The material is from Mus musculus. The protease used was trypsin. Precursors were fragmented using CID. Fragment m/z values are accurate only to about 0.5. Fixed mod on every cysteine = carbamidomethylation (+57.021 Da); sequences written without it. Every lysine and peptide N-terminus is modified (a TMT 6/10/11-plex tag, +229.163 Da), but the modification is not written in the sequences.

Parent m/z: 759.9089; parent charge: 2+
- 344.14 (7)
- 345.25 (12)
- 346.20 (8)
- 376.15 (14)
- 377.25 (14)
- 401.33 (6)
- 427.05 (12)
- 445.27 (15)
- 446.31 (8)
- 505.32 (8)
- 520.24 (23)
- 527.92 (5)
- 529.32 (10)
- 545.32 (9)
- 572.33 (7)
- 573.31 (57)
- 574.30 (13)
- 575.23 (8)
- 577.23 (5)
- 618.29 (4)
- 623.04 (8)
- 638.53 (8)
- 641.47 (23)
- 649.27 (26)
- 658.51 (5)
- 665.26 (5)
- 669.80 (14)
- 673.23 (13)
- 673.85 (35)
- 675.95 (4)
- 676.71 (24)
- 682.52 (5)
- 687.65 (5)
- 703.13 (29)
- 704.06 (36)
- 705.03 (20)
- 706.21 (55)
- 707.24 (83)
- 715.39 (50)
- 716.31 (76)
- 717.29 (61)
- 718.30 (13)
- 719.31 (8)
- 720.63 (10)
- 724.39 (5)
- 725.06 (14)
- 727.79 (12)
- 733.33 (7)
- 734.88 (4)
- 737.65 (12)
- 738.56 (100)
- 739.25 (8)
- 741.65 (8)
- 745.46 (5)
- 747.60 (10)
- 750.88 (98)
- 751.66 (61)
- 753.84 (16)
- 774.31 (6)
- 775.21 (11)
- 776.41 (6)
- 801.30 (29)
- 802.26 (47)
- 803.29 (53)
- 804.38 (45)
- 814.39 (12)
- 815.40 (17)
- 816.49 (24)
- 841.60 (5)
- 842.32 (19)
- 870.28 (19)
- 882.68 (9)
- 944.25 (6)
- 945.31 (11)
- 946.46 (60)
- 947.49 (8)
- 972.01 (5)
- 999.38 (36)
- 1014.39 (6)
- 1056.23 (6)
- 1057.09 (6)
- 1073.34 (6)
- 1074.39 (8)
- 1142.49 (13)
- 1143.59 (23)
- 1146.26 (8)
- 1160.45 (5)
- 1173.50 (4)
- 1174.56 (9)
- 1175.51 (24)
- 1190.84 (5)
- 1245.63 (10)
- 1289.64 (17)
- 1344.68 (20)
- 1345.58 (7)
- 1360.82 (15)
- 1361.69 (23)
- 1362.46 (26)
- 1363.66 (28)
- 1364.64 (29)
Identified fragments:
* 520.24 = y4
* 649.27 = y5 +E
* 946.46 = y8 +PAE
* 1074.39 = y9 +Q
* 1175.51 = y10 +T
* 344.14 = b1 +N
* 445.27 = b2 +T
* 573.31 = b3 +Q
* 870.28 = b6 +PAE
* 999.38 = b7 +E
* 1245.63 = b9 +FV
* 1344.68 = b10 +V
* 724.39 = b5-NH3
* 545.32 = a3
* 750.88 = p-H2O^2+
* 574.30 = b3 M+1
* 947.49 = y8 M+1
* 1345.58 = b10 M+1
Candidate: NTQPAEEFVVR
Probability: 99%
Mods: only the fixed ones | Formula: C64[13C]4H108N17[15N]O21 | Explained intensity: 23% | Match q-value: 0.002 | Protein's organism: Mus musculus | Measured neutral mass: 1517.803 Da